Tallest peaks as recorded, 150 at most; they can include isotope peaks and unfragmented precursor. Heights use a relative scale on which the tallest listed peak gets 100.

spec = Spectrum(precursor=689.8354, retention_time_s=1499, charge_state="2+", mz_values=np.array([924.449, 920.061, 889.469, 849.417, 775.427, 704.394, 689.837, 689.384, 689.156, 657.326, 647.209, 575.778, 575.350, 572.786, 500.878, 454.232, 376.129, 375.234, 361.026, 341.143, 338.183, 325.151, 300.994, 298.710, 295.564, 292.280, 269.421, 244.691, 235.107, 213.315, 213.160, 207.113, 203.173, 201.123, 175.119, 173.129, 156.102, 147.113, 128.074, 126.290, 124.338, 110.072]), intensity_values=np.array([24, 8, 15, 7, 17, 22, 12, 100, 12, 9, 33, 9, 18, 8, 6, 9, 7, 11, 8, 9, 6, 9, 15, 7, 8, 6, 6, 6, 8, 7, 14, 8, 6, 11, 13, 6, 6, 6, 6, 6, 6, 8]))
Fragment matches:
* 175.119 = y1+
* 201.123 = a2+
* 325.151 = b3-H2O+
* 375.234 = y2+
* 376.129 = internal-NM[Oxidation]N
* 575.350 = y4+
* 575.778 = y9++
* 689.837 = parent++
* 704.394 = y5+
* 775.427 = y6+
* 889.469 = y7+
Top hit: EVNM[Oxidation]NAESLK[Lactyl]R (90%)
Calculated mass: 1377.6558 Da
Mass error: +0.3 ppm
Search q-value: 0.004
Precursor neutral mass: 1377.656 Da
Order not shown by the fragments: E1-V2, N3-M4, S8-L9

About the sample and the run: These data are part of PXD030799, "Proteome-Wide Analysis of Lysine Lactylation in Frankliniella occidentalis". Organism(s): Frankliniella sp. BIOUG14947-G11. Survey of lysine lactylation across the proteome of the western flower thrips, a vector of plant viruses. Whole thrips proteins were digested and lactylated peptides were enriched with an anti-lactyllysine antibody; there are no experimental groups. Protease: trypsin. Mass spectrometer Q Exactive HF, fragmentation HCD.